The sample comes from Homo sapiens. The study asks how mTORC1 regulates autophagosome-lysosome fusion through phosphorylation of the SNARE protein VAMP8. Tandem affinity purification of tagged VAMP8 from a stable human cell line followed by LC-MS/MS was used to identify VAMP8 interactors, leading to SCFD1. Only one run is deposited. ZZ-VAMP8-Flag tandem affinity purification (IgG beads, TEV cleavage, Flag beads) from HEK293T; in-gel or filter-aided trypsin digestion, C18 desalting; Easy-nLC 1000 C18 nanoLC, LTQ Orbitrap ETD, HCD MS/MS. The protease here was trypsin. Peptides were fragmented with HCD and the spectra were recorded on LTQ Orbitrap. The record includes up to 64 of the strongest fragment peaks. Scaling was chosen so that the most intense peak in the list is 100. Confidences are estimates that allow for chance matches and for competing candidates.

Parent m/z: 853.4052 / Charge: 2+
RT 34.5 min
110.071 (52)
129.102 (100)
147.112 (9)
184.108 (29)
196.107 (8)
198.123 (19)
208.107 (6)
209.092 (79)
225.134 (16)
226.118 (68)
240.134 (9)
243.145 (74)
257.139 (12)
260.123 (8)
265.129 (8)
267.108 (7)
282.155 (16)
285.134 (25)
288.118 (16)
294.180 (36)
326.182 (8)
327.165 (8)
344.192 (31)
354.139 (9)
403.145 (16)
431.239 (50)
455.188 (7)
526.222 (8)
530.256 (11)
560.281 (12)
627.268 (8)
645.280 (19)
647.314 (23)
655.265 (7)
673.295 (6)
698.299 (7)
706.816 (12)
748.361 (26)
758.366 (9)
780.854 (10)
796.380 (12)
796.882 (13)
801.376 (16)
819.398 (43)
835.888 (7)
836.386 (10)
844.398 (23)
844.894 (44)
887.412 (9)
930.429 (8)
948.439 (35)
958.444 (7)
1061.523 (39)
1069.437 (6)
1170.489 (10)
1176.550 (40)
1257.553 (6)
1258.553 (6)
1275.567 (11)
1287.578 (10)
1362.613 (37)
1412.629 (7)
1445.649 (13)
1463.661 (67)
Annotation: 110.071 (imm. H) | 129.102 (y1-H2O) | 147.112 (y1) | 225.134 (b2-H2O) | 226.118 (b2-NH3) | 243.145 (b2) | 257.139 (int HF-CO) | 260.123 (int ATS) | 267.108 (int EH) | 285.134 (int HF) | 288.118 (int TE(cam)) | 294.180 (y2) | 326.182 (b3-H2O) | 327.165 (b3-NH3) | 344.192 (b3) | 354.139 (int SEH) | 403.145 (int TE(cam)D) | 431.239 (y3) | 455.188 (int TSEH) | 530.256 (b4) | 560.281 (y4) | 627.268 (b5-H2O) | 645.280 (b5) | 647.314 (y5) | 673.295 (y11-NH3²⁺) | 698.299 (b12-NH3²⁺) | 706.816 (b12²⁺) | 748.361 (y6) | 758.366 (b6) | 796.380 (y13²⁺) | 796.882 (y13²⁺+i) | 819.398 (y7) | 844.398 (precursor-H2O²⁺) | 844.894 (precursor-NH3²⁺) | 887.412 (b7) | 930.429 (y8-H2O) | 948.439 (y8) | 958.444 (b8) | 1061.523 (y9) | 1176.550 (y10) | 1257.553 (b11-H2O) | 1258.553 (b11-H2O+i) | 1275.567 (b11) | 1362.613 (y11) | 1412.629 (b12) | 1445.649 (y12-H2O) | 1463.661 (y12)
Peptide candidates:
1) NKTE(cam)DLEATSEHFK	75%
2) other	25%
Measured neutral mass: 1704.796 Da